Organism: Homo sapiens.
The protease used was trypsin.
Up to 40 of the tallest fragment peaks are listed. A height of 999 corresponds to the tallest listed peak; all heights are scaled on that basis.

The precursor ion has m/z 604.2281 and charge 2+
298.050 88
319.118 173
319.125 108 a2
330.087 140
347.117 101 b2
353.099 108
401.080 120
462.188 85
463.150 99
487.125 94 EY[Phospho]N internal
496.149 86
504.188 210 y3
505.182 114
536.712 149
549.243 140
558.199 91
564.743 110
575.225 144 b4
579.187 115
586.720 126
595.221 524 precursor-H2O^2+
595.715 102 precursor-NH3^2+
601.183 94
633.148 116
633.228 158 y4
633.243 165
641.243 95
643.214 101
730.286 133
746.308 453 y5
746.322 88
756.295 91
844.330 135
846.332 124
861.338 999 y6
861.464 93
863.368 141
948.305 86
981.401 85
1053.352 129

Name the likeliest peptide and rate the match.
  C[Carbamidomethyl]WDLEY[Phospho]NK 99%